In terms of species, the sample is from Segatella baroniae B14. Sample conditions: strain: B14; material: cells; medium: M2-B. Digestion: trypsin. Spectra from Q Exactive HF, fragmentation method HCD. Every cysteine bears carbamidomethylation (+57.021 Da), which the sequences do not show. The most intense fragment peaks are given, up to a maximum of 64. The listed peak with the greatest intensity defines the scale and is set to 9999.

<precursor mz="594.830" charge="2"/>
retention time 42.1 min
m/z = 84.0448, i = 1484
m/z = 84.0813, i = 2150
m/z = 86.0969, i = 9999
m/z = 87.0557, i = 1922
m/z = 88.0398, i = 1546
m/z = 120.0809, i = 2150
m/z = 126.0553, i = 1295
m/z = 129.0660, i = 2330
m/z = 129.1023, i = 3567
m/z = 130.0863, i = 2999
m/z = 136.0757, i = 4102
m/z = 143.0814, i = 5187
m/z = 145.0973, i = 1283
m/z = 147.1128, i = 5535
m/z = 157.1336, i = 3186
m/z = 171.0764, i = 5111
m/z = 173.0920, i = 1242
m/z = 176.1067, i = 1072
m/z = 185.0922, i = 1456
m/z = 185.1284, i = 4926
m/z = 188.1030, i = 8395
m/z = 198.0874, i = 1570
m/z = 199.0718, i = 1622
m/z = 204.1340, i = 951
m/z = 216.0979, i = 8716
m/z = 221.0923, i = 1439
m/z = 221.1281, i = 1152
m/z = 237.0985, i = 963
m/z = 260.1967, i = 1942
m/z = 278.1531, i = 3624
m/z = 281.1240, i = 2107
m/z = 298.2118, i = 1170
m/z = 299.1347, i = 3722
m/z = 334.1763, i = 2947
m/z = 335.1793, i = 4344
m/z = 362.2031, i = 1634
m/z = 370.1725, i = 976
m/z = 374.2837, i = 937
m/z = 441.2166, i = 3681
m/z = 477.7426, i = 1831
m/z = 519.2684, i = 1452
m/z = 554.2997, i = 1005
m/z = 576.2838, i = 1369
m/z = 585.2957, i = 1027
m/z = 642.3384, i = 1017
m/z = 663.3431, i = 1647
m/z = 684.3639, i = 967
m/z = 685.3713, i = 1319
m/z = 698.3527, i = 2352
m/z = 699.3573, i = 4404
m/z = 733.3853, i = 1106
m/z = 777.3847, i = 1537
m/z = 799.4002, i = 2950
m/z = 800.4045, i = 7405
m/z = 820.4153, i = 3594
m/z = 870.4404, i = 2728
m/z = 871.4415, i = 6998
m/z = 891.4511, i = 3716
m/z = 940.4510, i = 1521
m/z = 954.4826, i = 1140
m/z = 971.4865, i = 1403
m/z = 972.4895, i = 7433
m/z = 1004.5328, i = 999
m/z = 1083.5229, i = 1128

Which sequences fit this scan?
  IAIASANSVGTGK, 99%

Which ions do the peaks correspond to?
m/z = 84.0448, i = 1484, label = ?
m/z = 84.0813, i = 2150, label = K-NH3 immonium
m/z = 86.0969, i = 9999, label = L/I immonium
m/z = 87.0557, i = 1922, label = N immonium
m/z = 88.0398, i = 1546, label = ?
m/z = 120.0809, i = 2150, label = ?
m/z = 126.0553, i = 1295, label = ?
m/z = 129.0660, i = 2330, label = ?
m/z = 129.1023, i = 3567, label = y1-H2O
m/z = 130.0863, i = 2999, label = y1-NH3
m/z = 136.0757, i = 4102, label = ?
m/z = 143.0814, i = 5187, label = ?
m/z = 145.0973, i = 1283, label = ?
m/z = 147.1128, i = 5535, label = y1
m/z = 157.1336, i = 3186, label = a2
m/z = 171.0764, i = 5111, label = ?
m/z = 173.0920, i = 1242, label = ?
m/z = 176.1067, i = 1072, label = ?
m/z = 185.0922, i = 1456, label = ?
m/z = 185.1284, i = 4926, label = b2
m/z = 188.1030, i = 8395, label = ?
m/z = 198.0874, i = 1570, label = ?
m/z = 199.0718, i = 1622, label = ?
m/z = 204.1340, i = 951, label = y2
m/z = 216.0979, i = 8716, label = ?
m/z = 221.0923, i = 1439, label = ?
m/z = 221.1281, i = 1152, label = ?
m/z = 237.0985, i = 963, label = ?
m/z = 260.1967, i = 1942, label = ?
m/z = 278.1531, i = 3624, label = ?
m/z = 281.1240, i = 2107, label = ?
m/z = 298.2118, i = 1170, label = b3
m/z = 299.1347, i = 3722, label = ?
m/z = 334.1763, i = 2947, label = ?
m/z = 335.1793, i = 4344, label = ?
m/z = 362.2031, i = 1634, label = y4
m/z = 370.1725, i = 976, label = ?
m/z = 374.2837, i = 937, label = ?
m/z = 441.2166, i = 3681, label = ?
m/z = 477.7426, i = 1831, label = ?
m/z = 519.2684, i = 1452, label = ?
m/z = 554.2997, i = 1005, label = ?
m/z = 576.2838, i = 1369, label = ?
m/z = 585.2957, i = 1027, label = ?
m/z = 642.3384, i = 1017, label = ?
m/z = 663.3431, i = 1647, label = ?
m/z = 684.3639, i = 967, label = ?
m/z = 685.3713, i = 1319, label = ?
m/z = 698.3527, i = 2352, label = ?
m/z = 699.3573, i = 4404, label = ?
m/z = 733.3853, i = 1106, label = y8
m/z = 777.3847, i = 1537, label = ?
m/z = 799.4002, i = 2950, label = ?
m/z = 800.4045, i = 7405, label = ?
m/z = 820.4153, i = 3594, label = y9
m/z = 870.4404, i = 2728, label = ?
m/z = 871.4415, i = 6998, label = ?
m/z = 891.4511, i = 3716, label = y10
m/z = 940.4510, i = 1521, label = ?
m/z = 954.4826, i = 1140, label = ?
m/z = 971.4865, i = 1403, label = ?
m/z = 972.4895, i = 7433, label = ?
m/z = 1004.5328, i = 999, label = y11
m/z = 1083.5229, i = 1128, label = ?
Probably co-isolated: NTTATGSLYMK (2+, m/z 593.79): b2 216.0979, y2 278.1531, y3 441.2166, y4 554.2997, y6 698.3527, y7 799.4002, y8 870.4404, y9 971.4865